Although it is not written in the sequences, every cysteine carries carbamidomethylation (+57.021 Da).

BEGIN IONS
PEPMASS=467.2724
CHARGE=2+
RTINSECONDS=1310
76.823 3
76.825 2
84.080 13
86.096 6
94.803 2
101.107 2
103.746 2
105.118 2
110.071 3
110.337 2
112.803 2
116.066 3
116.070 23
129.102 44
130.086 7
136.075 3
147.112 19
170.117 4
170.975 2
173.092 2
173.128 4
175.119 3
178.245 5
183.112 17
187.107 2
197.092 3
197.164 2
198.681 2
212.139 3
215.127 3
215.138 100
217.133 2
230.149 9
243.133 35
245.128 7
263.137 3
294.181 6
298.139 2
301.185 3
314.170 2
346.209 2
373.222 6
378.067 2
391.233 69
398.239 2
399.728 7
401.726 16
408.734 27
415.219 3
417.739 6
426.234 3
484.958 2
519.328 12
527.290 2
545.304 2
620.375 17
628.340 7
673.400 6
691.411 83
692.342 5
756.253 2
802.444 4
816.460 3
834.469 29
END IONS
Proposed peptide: VE[Methyl]ATKPFK
Assignment confidence: strong, 90%
Runners-up: n/a
Modifications: methylation on E2
Chemical formula: C44H72N10O12
Monoisotopic mass: 932.5331 Da
Precursor mass error: -3.1 ppm
Bond coverage: 7 of 7
Precursor neutral mass: 932.530 Da
Order not fixed by the main ion series: none
What each peak is: imm. K-NH3 at 84.080, imm. K at 101.107, y1-H2O at 129.102, y1-NH3 at 130.086, y1 at 147.112, internal AT at 173.092, internal TK-H2O at 212.139, a2 at 215.138, internal PF-CO at 217.133, internal TK at 230.149, b2 at 243.133, internal PF at 245.128, y2 at 294.181, internal ATK at 301.185, b3 at 314.170, y6(2+) at 346.209, y3-H2O at 373.222, y3 at 391.233, internal ATKP at 398.239, y7-H2O(2+) at 408.734, b4 at 415.219, y7(2+) at 417.739, y4 at 519.328, y5 at 620.375, y6-H2O at 673.400, y6 at 691.411, y7-H2O at 816.460, y7 at 834.469

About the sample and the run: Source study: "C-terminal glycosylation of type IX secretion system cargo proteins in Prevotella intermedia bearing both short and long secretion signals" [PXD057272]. Taxon: Prevotella intermedia ATCC 25611 = DSM 20706. The proteins had been digested by trypsin. Setup: Orbitrap Fusion Lumos, HCD.